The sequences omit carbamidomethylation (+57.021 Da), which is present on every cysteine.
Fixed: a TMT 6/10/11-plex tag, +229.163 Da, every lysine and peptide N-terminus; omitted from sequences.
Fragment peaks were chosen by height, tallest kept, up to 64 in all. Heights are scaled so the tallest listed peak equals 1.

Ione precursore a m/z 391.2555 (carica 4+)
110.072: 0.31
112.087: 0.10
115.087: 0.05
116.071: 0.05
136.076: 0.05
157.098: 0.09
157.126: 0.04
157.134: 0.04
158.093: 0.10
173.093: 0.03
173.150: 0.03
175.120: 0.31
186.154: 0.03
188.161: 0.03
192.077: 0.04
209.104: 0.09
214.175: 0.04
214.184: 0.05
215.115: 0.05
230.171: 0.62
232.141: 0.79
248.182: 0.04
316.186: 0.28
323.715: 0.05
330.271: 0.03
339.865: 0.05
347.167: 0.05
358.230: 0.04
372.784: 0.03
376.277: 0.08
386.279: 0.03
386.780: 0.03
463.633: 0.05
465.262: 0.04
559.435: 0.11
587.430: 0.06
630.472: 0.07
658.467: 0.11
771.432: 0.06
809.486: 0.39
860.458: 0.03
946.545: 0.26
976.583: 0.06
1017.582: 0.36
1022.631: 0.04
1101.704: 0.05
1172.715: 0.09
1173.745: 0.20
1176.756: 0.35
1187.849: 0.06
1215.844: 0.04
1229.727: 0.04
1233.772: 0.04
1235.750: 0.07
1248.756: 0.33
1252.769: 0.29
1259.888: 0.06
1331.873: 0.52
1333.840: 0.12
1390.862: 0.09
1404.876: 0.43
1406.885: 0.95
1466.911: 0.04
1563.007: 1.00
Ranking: {"KALSKDGR": "99%"}
Formula: C60[13C]12H127N16[15N]3O18
Intensity explained: 25%
Cleavages seen: 6 of 7
Species: Homo sapiens
Residues the ladder does not order: S4-K5
Peaks accounted for:
112.087 → Imm-R-NH3
158.093 → y_1-NH3+
175.120 → y_1+
215.115 → y_2-NH3+
230.171 → tag ion
232.141 → y_2+
347.167 → y_3+
386.279 → b_3++
559.435 → a_1+
587.430 → b_1+
630.472 → a_2+
658.467 → b_2+
1187.849 → a_5+
1215.844 → b_5+

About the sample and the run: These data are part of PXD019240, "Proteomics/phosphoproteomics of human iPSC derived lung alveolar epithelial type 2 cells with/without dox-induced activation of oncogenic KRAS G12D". In terms of species, the sample is from Homo sapiens. Sample conditions: strain: iPSC line with NKX2-1 GFP and SFTPC tdTomato reporters; material: iPSC-derived alveolar epithelial type 2 cells; genotype: doxycycline-inducible KRAS G12D in AAVS1; extract: whole proteome; tmt mix: doxycycline vs vehicle. Proteins were proteolysed with trypsin. MS/MS acquired on Q Exactive HF-X. Multiply charged fragments may be listed at their singly charged m/z, since the data were charge-deconvoluted.